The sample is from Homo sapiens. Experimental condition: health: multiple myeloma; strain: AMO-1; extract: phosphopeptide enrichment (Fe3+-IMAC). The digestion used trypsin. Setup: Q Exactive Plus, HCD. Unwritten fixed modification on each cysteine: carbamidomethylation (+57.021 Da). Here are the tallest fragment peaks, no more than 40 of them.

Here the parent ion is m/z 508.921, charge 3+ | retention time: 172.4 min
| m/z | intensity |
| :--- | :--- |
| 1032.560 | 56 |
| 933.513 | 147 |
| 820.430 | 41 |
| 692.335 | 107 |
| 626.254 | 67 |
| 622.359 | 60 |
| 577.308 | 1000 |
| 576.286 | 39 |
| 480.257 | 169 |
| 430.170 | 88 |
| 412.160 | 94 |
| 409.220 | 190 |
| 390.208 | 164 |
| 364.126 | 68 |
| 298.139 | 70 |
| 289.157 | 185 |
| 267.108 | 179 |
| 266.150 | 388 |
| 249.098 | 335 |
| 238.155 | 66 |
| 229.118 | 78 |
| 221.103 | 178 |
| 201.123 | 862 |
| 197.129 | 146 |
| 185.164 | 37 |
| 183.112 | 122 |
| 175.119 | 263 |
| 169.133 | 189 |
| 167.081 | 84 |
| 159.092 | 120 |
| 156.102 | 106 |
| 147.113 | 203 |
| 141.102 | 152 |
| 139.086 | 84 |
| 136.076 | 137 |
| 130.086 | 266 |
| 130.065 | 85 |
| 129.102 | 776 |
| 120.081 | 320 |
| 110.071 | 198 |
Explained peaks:
- y1 +R, 175.12
- y3 +SF, 409.22
- y4 +A, 480.26
- y5 +P, 577.31
- y5^2+, 289.16
- y6 +D, 692.34
- y7 +K, 820.43
- y8 +L, 933.51
- b2 +DI, 229.12
- b3-98, 298.14
- a2, 201.12
- internal-PV-28, 169.13
- internal-PV, 197.13
- internal-S[Phospho]PV, 364.13
- imm(F), 120.08
Candidates:
* DIS[Phospho]PVLKDPASFR: 99%
PTMs: phosphorylation on S3
Intensity explained: 48%
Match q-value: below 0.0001
Residues whose order the peaks leave open: D1-I2, S3-V5, S11-F12